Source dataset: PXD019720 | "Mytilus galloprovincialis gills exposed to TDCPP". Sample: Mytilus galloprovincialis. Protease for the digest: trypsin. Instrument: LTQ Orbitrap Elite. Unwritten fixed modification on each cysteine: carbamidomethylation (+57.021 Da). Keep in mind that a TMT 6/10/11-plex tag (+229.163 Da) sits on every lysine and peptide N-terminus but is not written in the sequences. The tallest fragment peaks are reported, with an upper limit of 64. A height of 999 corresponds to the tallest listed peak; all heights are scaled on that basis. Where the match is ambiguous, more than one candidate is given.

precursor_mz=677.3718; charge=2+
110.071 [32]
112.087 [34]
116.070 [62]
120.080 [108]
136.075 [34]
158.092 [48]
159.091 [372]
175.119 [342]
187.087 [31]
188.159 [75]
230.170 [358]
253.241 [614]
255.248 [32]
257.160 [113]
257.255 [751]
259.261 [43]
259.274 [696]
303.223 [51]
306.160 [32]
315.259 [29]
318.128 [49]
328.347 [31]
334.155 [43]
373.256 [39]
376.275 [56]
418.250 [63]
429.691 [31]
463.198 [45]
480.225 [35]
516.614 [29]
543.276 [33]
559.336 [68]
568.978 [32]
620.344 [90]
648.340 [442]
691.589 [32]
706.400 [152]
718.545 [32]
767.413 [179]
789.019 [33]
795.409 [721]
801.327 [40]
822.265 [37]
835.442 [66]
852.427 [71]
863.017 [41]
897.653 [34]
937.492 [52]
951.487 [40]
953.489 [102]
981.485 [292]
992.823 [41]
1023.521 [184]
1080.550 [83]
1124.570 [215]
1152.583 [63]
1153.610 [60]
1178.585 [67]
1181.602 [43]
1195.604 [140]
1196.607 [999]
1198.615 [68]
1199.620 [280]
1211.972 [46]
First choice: TSTEFWVVR
Probability correct: 99%
Could also be: none
Elemental formula: C60[13C]4H97N14[15N]O17
Calculated mass: 1352.7291 Da
Precursor error: -0.1 ppm
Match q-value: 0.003
From protein: cathepsin X (MGAL_10B003539, A0A8B6BG46)
Residues: 250-258
Neutral mass: 1352.729 Da
Specificity: one end was not made by the enzyme
Peak labels:
110.071 [32] unknown
112.087 [34] imm. R-17
116.070 [62] unknown
120.080 [108] imm. F
136.075 [34] unknown
158.092 [48] y1-17
159.091 [372] imm. W
175.119 [342] y1
187.087 [31] unknown
188.159 [75] unknown
230.170 [358] whole tag
253.241 [614] unknown
255.248 [32] unknown
257.160 [113] y2-17
257.255 [751] unknown
259.261 [43] unknown
259.274 [696] unknown
303.223 [51] a1
306.160 [32] unknown
315.259 [29] unknown
318.128 [49] internal STE
328.347 [31] unknown
334.155 [43] unknown
373.256 [39] y3
376.275 [56] unknown
418.250 [63] b2
429.691 [31] unknown
463.198 [45] internal EFW
480.225 [35] unknown
516.614 [29] unknown
543.276 [33] unknown
559.336 [68] y4
568.978 [32] unknown
620.344 [90] a4
648.340 [442] b4
691.589 [32] unknown
706.400 [152] y5
718.545 [32] unknown
767.413 [179] a5
789.019 [33] unknown
795.409 [721] b5
801.327 [40] unknown
822.265 [37] unknown
835.442 [66] y6
852.427 [71] unknown
863.017 [41] unknown
897.653 [34] unknown
937.492 [52] unknown
951.487 [40] unknown
953.489 [102] a6
981.485 [292] b6
992.823 [41] unknown
1023.521 [184] y8
1080.550 [83] b7
1124.570 [215] unknown
1152.583 [63] unknown
1153.610 [60] unknown
1178.585 [67] unknown
1181.602 [43] unknown
1195.604 [140] unknown
1196.607 [999] unknown
1198.615 [68] unknown
1199.620 [280] unknown
1211.972 [46] unknown